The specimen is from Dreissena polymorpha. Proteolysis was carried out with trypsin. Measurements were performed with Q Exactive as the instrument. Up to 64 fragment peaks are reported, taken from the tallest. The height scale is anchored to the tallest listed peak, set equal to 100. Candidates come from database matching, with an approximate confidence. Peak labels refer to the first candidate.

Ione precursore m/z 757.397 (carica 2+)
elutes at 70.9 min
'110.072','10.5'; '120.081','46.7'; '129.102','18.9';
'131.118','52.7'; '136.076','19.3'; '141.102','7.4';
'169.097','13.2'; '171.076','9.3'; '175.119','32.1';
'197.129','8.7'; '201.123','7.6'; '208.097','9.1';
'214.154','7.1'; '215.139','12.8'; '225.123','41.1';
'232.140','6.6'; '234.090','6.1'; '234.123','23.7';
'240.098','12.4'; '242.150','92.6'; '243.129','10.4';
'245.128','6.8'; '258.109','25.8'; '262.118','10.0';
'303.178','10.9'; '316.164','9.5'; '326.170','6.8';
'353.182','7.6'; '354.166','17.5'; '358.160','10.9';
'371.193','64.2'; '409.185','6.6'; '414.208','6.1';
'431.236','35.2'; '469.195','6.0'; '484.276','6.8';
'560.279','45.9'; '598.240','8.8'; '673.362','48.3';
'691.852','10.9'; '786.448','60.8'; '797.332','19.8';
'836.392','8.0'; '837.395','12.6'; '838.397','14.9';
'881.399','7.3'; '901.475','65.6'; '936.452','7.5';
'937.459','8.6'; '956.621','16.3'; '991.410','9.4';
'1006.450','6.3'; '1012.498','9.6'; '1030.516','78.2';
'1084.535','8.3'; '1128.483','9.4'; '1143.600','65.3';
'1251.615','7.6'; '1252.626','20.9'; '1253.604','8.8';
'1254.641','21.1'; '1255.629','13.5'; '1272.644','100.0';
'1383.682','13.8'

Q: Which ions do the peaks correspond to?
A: {"y1 +R": 175.119, "y2 +Q": 303.178, "y3 +Q": 431.236, "y4 +E": 560.279, "y5 +L": 673.362, "y6 +L": 786.448, "y7 +D": 901.475, "y8 +E": 1030.516, "y9 +L": 1143.600, "y10 +E": 1272.644, "b2 +IQ": 242.150, "b3 +E": 371.193, "b4 +L": 484.276, "y3-NH3": 414.208, "y8-H2O": 1012.498, "y10-H2O": 1254.641, "y11-NH3": 1383.682, "y11-H2O^2": 691.852, "b2-NH3": 225.123, "b3-H2O": 353.182, "b3-NH3": 354.166, "a2": 214.154, "internal QE-H2O": 240.098, "internal QE": 258.109, "internal LED": 358.160}

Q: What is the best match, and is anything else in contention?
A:
1. IQELEDLLEQQR - very strong

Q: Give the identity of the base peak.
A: m/z 1272.644 corresponds to y10, i.e. the last 10 residues (ELEDLLEQQR), charge 1+.

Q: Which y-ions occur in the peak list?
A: y1, y2, y3, y4, y5, y6, y7, y8, y9 and y10.